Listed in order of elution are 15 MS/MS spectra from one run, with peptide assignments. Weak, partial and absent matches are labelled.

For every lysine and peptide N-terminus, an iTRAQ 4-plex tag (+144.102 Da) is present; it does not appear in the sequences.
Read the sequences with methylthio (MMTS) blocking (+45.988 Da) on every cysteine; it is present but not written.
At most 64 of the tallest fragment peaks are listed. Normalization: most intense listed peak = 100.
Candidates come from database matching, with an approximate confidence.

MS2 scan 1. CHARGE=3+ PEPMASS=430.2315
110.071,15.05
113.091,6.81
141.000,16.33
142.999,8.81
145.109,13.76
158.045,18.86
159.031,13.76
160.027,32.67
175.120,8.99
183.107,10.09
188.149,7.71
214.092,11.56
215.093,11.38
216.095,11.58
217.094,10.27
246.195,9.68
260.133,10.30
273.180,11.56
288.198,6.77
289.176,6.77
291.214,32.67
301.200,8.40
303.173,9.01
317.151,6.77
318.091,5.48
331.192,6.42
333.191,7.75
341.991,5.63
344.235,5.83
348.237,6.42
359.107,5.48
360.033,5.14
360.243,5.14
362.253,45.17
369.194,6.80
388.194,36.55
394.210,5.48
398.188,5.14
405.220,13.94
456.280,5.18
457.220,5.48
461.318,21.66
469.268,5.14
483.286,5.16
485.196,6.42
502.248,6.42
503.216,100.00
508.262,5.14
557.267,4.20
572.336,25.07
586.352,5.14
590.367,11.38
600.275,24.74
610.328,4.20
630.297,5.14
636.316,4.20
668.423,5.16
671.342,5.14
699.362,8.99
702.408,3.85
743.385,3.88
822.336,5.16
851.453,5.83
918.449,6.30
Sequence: DAGDPVEVAK (near certain, 99%)
Calculated monoisotopic mass: 1287.6914 Da
Protein match: Imidazole glycerol phosphate synthase subunit HisF (hisF, B5EQF2)
Residues the ladder does not order: A2-G3
Assignments: 145.109 intact tag | 260.133 b1 | 291.214 y1 | 303.173 a2 | 362.253 y2 | 388.194 b3 | 461.318 y3 | 503.216 b4 | 590.367 y4 | 600.275 b5

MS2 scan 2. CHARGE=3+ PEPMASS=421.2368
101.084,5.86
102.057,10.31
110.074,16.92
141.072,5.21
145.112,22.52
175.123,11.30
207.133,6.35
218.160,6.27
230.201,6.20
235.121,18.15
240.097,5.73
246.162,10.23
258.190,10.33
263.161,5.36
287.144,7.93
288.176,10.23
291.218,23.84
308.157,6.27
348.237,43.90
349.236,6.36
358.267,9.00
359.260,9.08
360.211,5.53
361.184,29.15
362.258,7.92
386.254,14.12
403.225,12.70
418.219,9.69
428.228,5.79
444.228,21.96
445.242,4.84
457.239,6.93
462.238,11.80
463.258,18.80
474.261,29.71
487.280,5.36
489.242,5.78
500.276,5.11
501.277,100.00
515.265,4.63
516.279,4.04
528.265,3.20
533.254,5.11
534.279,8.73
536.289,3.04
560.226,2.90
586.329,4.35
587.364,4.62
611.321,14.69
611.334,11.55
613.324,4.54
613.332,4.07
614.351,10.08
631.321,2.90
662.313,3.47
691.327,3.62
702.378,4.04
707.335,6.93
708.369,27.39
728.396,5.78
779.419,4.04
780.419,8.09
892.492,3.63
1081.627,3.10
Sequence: LGADINADGK (near certain, 99%)
Calculated monoisotopic mass: 1260.6918 Da
Protein match: UDP-N-acetylglucosamine 1-carboxyvinyltransferase (murA, B5EQE5)
Residues the ladder does not order: G2-A3
Assignments: 230.201 a1 | 258.190 b1 | 291.218 y1 | 348.237 y2 | 386.254 b3 | 445.242 y3-H2O | 463.258 y3 | 501.277 b4 | 516.279 y4-H2O | 614.351 b5 | 631.321 y5-NH3 | 728.396 b6

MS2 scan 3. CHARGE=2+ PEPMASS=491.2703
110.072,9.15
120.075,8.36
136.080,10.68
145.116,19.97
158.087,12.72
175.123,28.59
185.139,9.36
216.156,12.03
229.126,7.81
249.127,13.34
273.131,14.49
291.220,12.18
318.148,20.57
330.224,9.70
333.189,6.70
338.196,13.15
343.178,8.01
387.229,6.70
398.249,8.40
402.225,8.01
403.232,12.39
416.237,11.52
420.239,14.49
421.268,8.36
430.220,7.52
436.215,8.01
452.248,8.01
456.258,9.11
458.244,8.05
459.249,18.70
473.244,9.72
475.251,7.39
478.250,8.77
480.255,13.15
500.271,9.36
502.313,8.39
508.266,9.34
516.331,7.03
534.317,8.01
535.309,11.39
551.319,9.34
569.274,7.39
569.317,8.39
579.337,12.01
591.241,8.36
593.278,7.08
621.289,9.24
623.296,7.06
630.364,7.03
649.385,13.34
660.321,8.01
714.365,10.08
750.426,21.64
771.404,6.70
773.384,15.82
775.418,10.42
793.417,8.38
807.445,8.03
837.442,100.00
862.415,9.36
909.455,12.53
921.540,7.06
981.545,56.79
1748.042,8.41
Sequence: STFVIDR (very likely, 90%)
Calculated monoisotopic mass: 980.5413 Da
Residues the ladder does not order: I5-D6
Assignments: 175.123 y1 | 333.189 b2 | 403.232 y3 | 480.255 b3 | 579.337 b4 | 750.426 y6 | 807.445 b6

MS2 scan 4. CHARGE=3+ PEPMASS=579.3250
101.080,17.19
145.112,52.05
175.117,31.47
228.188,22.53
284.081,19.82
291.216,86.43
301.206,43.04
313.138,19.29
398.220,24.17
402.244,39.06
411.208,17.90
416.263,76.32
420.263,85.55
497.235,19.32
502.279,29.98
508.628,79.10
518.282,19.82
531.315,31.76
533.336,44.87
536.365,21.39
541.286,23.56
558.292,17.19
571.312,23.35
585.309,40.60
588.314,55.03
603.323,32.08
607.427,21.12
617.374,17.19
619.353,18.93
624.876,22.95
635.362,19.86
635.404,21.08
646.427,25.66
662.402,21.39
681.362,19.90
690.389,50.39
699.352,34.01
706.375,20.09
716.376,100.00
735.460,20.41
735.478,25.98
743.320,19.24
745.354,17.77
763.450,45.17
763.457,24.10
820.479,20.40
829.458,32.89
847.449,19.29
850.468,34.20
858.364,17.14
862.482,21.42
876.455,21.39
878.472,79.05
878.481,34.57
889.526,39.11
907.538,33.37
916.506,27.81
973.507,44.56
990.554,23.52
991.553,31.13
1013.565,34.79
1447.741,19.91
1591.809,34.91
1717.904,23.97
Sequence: FKAQGSIQGDQLR (near certain, 99%)
Calculated monoisotopic mass: 1734.9621 Da
Protein match: Nucleotide-binding protein Lferr_1091 (Lferr_1091, B5EQ88)
Residues the ladder does not order: F1-A3, G9-D10, Q11-L12
Assignments: 175.117 y1 | 402.244 b5-NH3++ | 416.263 y3 | 588.314 y5 | 607.427 a3 | 635.404 b3 | 699.352 y6-NH3 | 716.376 y6 | 735.478 a4 | 763.457 b4 | 820.479 b5 | 829.458 y7 | 889.526 b6-H2O | 907.538 b6 | 973.507 y9

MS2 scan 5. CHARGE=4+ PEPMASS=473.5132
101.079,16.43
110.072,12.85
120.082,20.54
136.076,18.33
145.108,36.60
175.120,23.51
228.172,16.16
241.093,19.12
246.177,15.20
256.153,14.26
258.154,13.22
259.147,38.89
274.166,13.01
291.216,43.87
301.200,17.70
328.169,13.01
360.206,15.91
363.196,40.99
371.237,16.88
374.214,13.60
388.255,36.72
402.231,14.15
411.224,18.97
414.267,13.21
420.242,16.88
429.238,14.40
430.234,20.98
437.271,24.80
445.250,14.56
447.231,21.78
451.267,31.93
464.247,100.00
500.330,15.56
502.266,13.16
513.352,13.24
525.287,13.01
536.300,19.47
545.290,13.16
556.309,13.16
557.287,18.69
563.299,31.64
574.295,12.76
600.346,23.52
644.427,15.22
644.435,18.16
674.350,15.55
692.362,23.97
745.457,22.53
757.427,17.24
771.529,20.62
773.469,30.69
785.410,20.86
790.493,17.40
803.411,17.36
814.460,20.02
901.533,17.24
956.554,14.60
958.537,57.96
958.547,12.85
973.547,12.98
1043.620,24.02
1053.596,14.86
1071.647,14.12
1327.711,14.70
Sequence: NLKEQGLQEVTSTR (near certain, 99%)
Calculated monoisotopic mass: 1890.0414 Da
Residues the ladder does not order: L2-K3, E9-V10, S12-T13
Assignments: 145.108 intact tag | 175.120 y1 | 258.154 y2-H2O | 259.147 b1 | 363.196 y3 | 451.267 b5++ | 464.247 y4 | 600.346 b8++ | 644.435 b3 | 674.350 y6-H2O | 692.362 y6 | 773.469 b4 | 901.533 b5 | 958.547 b6 | 1071.647 b7

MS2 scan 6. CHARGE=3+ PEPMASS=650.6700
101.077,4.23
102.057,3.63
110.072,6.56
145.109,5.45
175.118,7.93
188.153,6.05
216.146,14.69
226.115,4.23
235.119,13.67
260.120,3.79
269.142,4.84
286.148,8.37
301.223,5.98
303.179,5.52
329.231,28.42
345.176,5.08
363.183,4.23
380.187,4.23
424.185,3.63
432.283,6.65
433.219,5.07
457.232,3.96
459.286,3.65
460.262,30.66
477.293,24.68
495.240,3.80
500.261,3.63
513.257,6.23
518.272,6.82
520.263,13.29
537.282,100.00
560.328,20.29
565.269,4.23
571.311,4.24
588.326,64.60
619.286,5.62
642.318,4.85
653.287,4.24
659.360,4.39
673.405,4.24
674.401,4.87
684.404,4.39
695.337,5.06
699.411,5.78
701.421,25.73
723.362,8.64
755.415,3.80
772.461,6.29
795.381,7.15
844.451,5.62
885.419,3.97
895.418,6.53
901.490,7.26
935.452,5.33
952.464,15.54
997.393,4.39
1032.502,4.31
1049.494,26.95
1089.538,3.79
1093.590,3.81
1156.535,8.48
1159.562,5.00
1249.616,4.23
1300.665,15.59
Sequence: ALMQIAEPGTAADPHQR (near certain, 99%)
Calculated monoisotopic mass: 1948.9911 Da
Protein match: Chaperone protein HscA homolog (hscA, B5ENY5)
Residues the ladder does not order: G9-A11, A12-D13, P14-H15
Assignments: 110.072 Imm-H | 145.109 intact tag | 175.118 y1 | 188.153 a1 | 216.146 b1 | 235.119 int PH | 286.148 y2-NH3 | 303.179 y2 | 329.231 b2 | 432.283 a3 | 460.262 b3 | 520.263 y4-NH3 | 537.282 y4 | 571.311 b4-NH3 | 588.326 b4 | 701.421 b5 | 723.362 y6 | 755.415 b6-NH3 | 772.461 b6 | 901.490 b7 | 952.464 y9 | 1032.502 y10-NH3 | 1049.494 y10 | 1249.616 y12

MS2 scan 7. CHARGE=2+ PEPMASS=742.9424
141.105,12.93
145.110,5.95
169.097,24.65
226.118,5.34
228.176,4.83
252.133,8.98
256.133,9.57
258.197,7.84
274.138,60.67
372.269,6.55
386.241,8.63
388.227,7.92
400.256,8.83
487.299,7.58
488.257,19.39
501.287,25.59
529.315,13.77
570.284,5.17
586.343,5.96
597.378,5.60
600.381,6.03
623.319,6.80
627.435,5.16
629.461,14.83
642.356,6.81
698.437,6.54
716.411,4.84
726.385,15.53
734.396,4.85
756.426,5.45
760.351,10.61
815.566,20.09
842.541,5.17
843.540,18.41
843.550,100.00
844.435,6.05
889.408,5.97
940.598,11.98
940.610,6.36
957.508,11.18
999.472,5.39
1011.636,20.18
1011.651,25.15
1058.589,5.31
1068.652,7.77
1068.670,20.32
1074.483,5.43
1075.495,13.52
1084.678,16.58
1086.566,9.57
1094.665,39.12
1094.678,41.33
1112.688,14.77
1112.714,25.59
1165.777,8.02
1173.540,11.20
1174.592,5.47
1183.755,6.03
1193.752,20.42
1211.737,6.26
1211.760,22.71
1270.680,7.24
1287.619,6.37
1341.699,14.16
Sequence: LVKDVPATVPAS (near certain, 99%)
Calculated monoisotopic mass: 1483.8854 Da
Protein match: Uncharacterized protein (DN052_15265, A0A2W1KCF7)
Residues the ladder does not order: V2-K3, D4-V5, P10-S12
Assignments: 145.110 intact tag | 256.133 y3-H2O | 258.197 b1 | 274.138 y3 | 487.299 int VKD | 597.378 b9-H2O++ | 629.461 b3 | 642.356 y7 | 815.566 a5 | 843.550 b5 | 940.610 b6 | 1011.651 b7 | 1094.678 b8-H2O | 1112.688 b8 | 1193.752 b9-H2O | 1211.760 b9

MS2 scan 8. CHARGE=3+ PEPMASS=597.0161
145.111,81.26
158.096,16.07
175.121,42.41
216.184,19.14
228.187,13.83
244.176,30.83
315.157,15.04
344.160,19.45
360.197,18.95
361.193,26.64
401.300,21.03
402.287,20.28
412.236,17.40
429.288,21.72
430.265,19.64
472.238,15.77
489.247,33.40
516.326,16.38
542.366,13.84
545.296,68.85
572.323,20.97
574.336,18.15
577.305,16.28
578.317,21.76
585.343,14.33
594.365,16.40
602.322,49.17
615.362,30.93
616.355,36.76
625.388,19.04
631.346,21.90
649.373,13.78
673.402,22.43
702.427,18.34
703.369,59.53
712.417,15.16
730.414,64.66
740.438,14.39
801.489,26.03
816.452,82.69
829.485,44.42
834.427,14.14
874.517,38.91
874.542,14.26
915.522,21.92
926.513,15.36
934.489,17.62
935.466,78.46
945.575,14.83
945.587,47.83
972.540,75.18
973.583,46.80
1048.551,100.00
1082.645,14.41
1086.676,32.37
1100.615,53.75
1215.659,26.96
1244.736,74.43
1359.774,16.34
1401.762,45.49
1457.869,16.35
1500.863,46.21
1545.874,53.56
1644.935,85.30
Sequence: VSVDKGVLTIQGER (near certain, 99%)
Calculated monoisotopic mass: 1788.0349 Da
Protein match: Hsp20/alpha crystallin family protein (DN052_15375, A0A2W1KDV3)
Residues the ladder does not order: S2-V3, Q11-E13
Assignments: 158.096 y1-NH3 | 175.121 y1 | 216.184 a1 | 244.176 b1 | 344.160 y3-NH3 | 402.287 a3 | 489.247 y4 | 545.296 b4 | 594.365 b9++ | 602.322 y5 | 703.369 y6 | 816.452 y7 | 874.517 b6 | 915.522 y8 | 945.587 a7 | 972.540 y9 | 973.583 b7 | 1086.676 b8 | 1244.736 y10 | 1359.774 y11 | 1545.874 y13

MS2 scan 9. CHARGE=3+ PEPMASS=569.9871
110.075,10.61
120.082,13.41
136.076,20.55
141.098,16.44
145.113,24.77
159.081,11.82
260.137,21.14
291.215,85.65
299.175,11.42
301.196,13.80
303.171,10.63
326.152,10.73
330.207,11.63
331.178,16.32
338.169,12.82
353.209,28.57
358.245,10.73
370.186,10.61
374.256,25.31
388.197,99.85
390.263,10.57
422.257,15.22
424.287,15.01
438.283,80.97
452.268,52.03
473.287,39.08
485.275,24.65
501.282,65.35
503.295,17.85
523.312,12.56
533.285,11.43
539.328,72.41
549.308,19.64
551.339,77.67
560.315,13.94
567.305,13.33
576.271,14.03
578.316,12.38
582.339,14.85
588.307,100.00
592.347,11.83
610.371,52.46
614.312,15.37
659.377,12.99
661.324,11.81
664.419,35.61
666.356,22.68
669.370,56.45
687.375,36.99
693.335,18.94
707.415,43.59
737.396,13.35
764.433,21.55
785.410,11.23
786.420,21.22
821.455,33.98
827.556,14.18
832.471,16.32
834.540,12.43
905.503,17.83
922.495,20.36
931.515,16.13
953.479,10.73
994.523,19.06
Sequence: DAGISVVTGGPATFK (near certain, 99%)
Calculated monoisotopic mass: 1706.9447 Da
Protein match: Histidine--tRNA ligase (hisS, A0A2W1JZY1)
Residues the ladder does not order: none
Assignments: 120.082 Imm-F | 260.137 b1 | 291.215 y1 | 331.178 b2 | 370.186 b3-H2O | 388.197 b3 | 438.283 y2 | 501.282 b4 | 539.328 y3 | 560.315 a5 | 588.307 b5 | 592.347 y4-H2O | 610.371 y4 | 659.377 a6 | 669.370 b6-H2O | 687.375 b6 | 707.415 y5 | 764.433 y6 | 821.455 y7 | 905.503 y8-NH3 | 922.495 y8

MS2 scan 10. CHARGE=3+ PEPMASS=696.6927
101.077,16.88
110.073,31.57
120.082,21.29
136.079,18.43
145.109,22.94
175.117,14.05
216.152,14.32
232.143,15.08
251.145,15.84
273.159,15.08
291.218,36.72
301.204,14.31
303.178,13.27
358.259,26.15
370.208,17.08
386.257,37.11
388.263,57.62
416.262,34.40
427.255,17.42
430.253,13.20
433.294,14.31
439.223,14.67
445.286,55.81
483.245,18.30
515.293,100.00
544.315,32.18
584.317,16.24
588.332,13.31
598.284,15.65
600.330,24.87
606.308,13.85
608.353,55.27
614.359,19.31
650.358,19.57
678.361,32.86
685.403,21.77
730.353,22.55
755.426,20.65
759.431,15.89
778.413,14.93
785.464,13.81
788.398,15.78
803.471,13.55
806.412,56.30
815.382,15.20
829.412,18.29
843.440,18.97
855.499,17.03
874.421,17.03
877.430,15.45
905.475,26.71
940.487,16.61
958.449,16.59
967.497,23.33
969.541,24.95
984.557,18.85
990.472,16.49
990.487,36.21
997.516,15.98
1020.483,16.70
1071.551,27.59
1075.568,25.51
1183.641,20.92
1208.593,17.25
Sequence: AGLEYQVDAGGGAFYGPK (near certain, 99%)
Calculated monoisotopic mass: 2087.0567 Da
Protein match: Threonine--tRNA ligase (thrS, B5EN57)
Residues the ladder does not order: A1-L3, D8-A9, G11-A13
Assignments: 120.082 Imm-F | 136.079 Imm-Y | 145.109 intact tag | 291.218 y1 | 358.259 a3 | 386.257 b3 | 388.263 y2 | 445.286 y3 | 515.293 b4 | 608.353 y4 | 650.358 a5 | 678.361 b5 | 755.426 y5 | 778.413 a6 | 788.398 b6-H2O | 806.412 b6 | 905.475 b7 | 940.487 y8 | 997.516 y9

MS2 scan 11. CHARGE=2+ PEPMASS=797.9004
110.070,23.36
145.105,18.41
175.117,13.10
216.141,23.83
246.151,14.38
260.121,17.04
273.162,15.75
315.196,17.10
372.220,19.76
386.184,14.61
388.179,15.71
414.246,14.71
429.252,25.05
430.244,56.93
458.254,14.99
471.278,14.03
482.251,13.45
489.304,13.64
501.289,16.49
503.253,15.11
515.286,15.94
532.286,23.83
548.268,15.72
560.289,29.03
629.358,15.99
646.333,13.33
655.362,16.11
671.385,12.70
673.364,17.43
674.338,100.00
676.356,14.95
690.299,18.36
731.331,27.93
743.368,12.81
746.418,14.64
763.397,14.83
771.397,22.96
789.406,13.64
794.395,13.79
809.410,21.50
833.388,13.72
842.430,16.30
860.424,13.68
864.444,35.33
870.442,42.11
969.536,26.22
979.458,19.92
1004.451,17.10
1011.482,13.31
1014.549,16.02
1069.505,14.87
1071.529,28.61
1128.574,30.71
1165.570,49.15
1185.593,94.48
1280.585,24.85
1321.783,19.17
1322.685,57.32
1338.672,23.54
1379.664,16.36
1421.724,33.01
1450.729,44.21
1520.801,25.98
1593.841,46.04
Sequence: AVDWDTQELFAR (very likely, 90%)
Calculated monoisotopic mass: 1593.7909 Da
Protein match: TRZ/ATZ family hydrolase (DN052_00315, A0A2W1KIH5)
Residues the ladder does not order: W4-D5, Q7-A11
Assignments: 175.117 y1 | 430.244 b3 | 763.397 y6 | 864.444 y7 | 1165.570 y9 | 1280.585 y10 | 1379.664 y11

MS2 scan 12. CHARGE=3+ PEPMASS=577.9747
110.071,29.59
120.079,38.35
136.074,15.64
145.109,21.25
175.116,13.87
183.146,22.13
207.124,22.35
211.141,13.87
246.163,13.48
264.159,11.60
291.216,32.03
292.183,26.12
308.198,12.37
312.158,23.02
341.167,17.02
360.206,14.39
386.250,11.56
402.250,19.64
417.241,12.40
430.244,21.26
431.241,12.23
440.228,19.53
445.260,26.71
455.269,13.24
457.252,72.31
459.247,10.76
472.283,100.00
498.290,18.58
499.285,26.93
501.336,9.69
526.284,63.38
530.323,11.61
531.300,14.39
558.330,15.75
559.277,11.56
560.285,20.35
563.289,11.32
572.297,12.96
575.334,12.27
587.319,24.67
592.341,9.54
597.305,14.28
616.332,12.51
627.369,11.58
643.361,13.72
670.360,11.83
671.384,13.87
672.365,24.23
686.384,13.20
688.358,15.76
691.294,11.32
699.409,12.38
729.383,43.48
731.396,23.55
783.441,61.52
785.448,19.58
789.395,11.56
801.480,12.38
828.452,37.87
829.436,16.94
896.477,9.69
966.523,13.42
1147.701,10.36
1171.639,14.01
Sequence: TQAINIFDLDPGQR (toss-up, 60%); or TQALNIFDLDPGQR (long shot, 30%)
The sequence fits with Ile and with Leu.
Assignments, taking the likeliest candidate: 120.079 Imm-F | 145.109 intact tag | 175.116 y1 | 360.206 y3 | 440.228 y4-NH3 | 445.260 b3 | 457.252 y4 | 558.330 b4 | 572.297 parent-NH3+++

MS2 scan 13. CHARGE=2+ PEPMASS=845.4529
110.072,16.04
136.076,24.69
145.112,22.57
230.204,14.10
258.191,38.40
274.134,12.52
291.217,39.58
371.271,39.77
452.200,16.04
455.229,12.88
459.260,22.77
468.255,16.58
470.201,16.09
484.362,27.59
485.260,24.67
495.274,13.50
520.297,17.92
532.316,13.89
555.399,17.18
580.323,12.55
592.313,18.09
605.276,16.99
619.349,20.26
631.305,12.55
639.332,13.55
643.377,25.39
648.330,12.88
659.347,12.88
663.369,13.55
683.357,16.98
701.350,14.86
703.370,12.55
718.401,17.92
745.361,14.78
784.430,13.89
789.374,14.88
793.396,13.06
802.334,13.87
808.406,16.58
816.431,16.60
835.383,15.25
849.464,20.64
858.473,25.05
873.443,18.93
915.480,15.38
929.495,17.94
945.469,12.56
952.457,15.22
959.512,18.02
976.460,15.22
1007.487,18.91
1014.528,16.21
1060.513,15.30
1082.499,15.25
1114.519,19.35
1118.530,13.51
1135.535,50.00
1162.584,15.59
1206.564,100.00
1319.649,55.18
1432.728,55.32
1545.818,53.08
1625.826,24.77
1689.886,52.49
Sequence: LLIAQCQQALTAAR (very likely, 90%)
Calculated monoisotopic mass: 1688.9188 Da
Protein match: CHAD domain-containing protein (DN052_00105, A0A2W1KGF8)
Residues the ladder does not order: Q7-R14
Assignments: 258.191 b1 | 371.271 b2 | 484.362 b3 | 555.399 b4 | 858.473 y8 | 1007.487 y9 | 1118.530 y10-NH3 | 1135.535 y10 | 1206.564 y11 | 1319.649 y12 | 1432.728 y13

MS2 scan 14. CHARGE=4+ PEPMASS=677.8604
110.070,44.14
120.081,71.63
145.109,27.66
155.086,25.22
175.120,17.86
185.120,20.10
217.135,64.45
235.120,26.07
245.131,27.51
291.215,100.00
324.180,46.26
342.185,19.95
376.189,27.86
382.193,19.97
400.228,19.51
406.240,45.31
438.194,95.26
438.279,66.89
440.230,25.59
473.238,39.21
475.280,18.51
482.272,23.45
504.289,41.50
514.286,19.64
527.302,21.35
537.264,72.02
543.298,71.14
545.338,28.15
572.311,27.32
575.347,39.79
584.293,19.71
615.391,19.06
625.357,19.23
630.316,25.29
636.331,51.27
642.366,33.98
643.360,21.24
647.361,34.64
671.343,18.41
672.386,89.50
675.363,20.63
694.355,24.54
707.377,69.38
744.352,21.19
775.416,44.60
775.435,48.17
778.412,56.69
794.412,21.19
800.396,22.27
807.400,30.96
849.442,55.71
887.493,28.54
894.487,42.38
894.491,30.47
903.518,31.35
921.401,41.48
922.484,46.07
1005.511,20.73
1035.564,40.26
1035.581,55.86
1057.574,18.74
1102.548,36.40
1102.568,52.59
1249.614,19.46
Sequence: DKDQFLMPFIDVLADPHFK (very likely, 90%)
Calculated monoisotopic mass: 2707.4409 Da
Protein match: Ribonucleoside-diphosphate reductase subunit beta (DN052_09535, A0A2W1K1X7)
Residues the ladder does not order: D1-D3, M7-D15
Assignments: 110.070 Imm-H | 120.081 Imm-F | 145.109 intact tag | 291.215 y1 | 324.180 b3++ | 342.185 int LMP | 438.279 y2 | 473.238 int PFID | 527.302 y8-NH3++ | 575.347 y3 | 647.361 b3 | 672.386 y4 | 775.416 b4 | 894.487 a5 | 922.484 b5 | 1035.564 b6

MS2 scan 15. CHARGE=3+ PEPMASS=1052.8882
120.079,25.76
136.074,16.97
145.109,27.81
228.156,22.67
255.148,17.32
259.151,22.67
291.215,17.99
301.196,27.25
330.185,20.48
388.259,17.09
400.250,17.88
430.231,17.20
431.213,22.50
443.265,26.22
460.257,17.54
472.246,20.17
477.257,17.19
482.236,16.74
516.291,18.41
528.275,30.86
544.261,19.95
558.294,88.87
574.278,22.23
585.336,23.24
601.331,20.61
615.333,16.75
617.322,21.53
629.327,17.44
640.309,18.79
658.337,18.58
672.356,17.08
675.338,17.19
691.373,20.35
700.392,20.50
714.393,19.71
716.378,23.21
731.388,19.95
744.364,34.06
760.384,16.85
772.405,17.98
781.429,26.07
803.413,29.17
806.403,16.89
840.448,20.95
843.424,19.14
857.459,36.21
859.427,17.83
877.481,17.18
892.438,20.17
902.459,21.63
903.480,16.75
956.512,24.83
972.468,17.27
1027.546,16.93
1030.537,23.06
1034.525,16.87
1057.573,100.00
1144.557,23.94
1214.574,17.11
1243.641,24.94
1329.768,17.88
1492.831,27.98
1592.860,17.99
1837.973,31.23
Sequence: NALDWLVSFEPFTYKPVGIFNASPR (very likely, 90%)
Calculated monoisotopic mass: 3155.6688 Da
Protein match: NAD(P)H-dependent oxidoreductase (DN052_10355, A0A2W1KEC8)
Residues the ladder does not order: L3-D4, W5-L6, V7-T13, P16-R25
Assignments: 120.079 Imm-F | 136.074 Imm-Y | 145.109 intact tag | 259.151 b1 | 330.185 b2 | 472.246 y9-NH3++ | 528.275 int LDWL | 558.294 b4 | 781.429 int PFTYK | 857.459 b6 | 1057.573 y10 | 1329.768 y11 | 1492.831 y12

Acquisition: The material is from Acidithiobacillus ferrooxidans ATCC 53993. The sample: strain: ATCC 53993; material: cells; itraq mix: control (114), adapted to 100 mM CdSO4 (115), 60 min shock in 75 mM CdSO4 (116). Protease for the digest: trypsin. Acquisition instrument: TripleTOF 5600.